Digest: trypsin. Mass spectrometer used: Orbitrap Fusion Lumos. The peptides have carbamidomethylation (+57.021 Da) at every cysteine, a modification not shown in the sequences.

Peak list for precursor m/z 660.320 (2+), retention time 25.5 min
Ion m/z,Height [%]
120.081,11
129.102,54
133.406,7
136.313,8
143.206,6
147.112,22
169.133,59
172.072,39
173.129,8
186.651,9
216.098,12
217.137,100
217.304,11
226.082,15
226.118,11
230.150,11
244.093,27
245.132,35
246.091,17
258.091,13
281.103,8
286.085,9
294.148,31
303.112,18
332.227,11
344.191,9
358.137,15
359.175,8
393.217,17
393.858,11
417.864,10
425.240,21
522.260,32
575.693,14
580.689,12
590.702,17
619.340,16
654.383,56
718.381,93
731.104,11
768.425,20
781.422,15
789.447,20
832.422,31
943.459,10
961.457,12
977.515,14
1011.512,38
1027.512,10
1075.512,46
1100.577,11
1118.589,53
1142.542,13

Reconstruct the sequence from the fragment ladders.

The uncharged mass of the precursor at m/z 660.320 (2+) is 1318.625 Da.

y ions read from the C-terminal end; the starting point is water plus a proton (19.018):
y1 147.112: +128.094 = K
y2 294.148: +147.036 = M(+15.99)
y3 393.217: +99.069 = V
y4 522.260: +129.043 = E
y6 718.381: +196.121 = a mass that would fit P + V
y7 832.422: +114.041 = N
y8 961.457: +129.035 = E
y9 1075.512: +114.055 = N
What remains between the final y ion and the whole peptide (MH+)? 244.12 = a mass that would fit F + P, or L/I + M

b series from the N-terminal end, starting value H+ (1.007):
b2 245.132: +244.125 = a mass that would fit F + P, or L/I + M
b3 359.175: +114.043 = N

These singly charged ions give only part of the sequence: <244.125>NEN<196.121>EVM(+15.99)K.

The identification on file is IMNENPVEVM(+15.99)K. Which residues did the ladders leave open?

IM accounts for the 244.125 gap (calc. 244.125).
PV accounts for the 196.121 gap (calc. 196.121).
The whole peptide comes to 1318.626 Da, against 1318.625 measured.

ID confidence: confident
Fragment matches:
a2 217.137
y6 718.381
y6-CH4SO 654.383
y1-H2O 129.102
y9 1075.512
y9-CH4SO 1011.512
b2 245.132
y4 522.260
y2 294.148
y7 832.422
y1 147.112
internal PVEV 425.240
y7-CH4SO 768.425
y3 393.217
internal NEN 358.137
y8 961.457
y2-CH4SO 230.150
y8-H2O 943.459
b3 359.175
Another precursor seems to contribute: GNMLVTNKPTMGITADGKK/3 at m/z 659.35, with b2 172.072, b3 303.112, y3 332.227, y6 619.340, y8 789.447, y11 1118.589